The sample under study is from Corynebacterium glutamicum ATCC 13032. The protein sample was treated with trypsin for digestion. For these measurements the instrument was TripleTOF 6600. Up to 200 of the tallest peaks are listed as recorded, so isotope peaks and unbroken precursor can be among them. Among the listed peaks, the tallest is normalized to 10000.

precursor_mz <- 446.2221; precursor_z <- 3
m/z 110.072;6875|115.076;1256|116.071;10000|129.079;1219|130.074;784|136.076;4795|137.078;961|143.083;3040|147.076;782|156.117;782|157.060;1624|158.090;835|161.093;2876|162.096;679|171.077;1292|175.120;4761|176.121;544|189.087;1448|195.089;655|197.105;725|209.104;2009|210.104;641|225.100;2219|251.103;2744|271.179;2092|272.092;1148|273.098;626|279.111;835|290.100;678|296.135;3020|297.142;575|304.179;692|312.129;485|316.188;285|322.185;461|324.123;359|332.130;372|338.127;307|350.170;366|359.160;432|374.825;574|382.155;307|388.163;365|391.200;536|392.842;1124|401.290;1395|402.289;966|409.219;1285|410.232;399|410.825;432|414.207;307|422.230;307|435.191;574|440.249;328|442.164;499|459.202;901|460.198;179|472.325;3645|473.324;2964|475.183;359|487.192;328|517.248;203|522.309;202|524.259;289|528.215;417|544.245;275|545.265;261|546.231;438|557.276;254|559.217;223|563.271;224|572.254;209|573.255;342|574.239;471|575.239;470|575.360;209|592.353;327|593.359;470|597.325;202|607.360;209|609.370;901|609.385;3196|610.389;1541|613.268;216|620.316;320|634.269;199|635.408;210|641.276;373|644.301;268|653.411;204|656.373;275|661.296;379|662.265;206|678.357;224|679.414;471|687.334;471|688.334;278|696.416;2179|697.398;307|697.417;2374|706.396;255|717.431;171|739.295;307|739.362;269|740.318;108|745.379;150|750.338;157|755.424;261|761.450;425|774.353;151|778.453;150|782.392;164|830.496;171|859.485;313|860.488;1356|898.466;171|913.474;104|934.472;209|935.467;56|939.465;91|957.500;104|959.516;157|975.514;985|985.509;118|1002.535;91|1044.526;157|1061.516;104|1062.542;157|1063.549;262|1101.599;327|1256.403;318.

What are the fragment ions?
175.120 y1 | 401.290 y3 | 472.325 y4 | 609.385 y5 | 696.416 y6 | 859.485 y7 | 189.087 b2 | 158.090 y1-17 | 271.179 y2-17 | 592.353 y5-17 | 1044.526 y9-17 | 171.077 b2-18 | 161.093 a2 | 290.100 internal SSD | 296.135 internal SHA | 388.163 internal YSH | 409.219 internal SHAL | 459.202 internal YSHA | 110.072 Imm-H | 136.076 Imm-Y | 137.078 Imm-Y isotope | 162.096 a2 isotope | 610.389 y5 isotope

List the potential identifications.
STSSDYSHALIR
Confidence: near certain